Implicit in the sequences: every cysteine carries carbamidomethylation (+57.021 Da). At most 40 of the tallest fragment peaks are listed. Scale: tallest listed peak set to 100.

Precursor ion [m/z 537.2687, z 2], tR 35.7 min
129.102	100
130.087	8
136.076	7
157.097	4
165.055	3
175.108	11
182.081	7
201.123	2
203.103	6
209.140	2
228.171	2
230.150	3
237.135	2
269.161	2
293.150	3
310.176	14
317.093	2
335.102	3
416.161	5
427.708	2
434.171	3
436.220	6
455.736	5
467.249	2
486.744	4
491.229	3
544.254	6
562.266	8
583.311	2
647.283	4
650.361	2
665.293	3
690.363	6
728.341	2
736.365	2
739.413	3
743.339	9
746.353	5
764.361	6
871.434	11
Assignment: TTKCSSVKY
Confidence: 99%
Also possible: none
Modifications: only the fixed ones
Error: +0.5 ppm
Explained intensity: 40%
Bond coverage: 7 of 8
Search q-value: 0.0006
Peaks accounted for: 182.081: y1+ | 310.176: y2+ | 583.311: y5+ | 743.339: y6+ | 871.434: y7+ | 436.220: y7++ | 486.744: y8++ | 203.103: b2+ | 491.229: b4+ | 665.293: b6+ | 764.361: b7+ | 293.150: y2-NH3+ | 427.708: y7-NH3++ | 647.283: b6-H2O+ | 746.353: b7-H2O+ | 175.108: a2+ | 736.365: a7+ | 317.093: internal CSS-H2O | 335.102: internal CSS | 434.171: internal CSSV | 136.076: immonium Y

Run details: Digested with Asp-N. Spectra were recorded on Orbitrap Exploris 480 using HCD fragmentation.